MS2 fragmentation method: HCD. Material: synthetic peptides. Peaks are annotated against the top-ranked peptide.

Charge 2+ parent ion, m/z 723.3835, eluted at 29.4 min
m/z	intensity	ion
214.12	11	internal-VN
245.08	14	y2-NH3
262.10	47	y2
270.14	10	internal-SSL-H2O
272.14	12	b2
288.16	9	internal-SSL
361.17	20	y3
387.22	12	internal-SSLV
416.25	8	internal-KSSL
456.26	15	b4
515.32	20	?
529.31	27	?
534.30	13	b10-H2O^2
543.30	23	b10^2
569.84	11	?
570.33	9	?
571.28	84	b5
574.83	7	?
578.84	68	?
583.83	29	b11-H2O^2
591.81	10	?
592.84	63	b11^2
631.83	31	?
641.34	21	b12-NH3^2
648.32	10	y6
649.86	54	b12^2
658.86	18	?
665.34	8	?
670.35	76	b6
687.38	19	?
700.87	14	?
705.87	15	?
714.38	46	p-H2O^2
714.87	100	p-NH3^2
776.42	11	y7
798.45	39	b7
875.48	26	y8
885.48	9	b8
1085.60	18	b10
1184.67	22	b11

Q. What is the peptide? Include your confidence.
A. RDLADVKSSLVNE
Probability correct: 0.99

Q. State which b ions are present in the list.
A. b2, b4, b5, b6, b7, b8, b10, b11 and b12.

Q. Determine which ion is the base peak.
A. The peak at m/z 714.87 belongs to p-NH3^2, i.e. the whole peptide after loss of ammonia.

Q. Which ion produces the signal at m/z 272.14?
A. Identity of m/z 272.14: b2 - the first 2 residues (RD), charge 1+.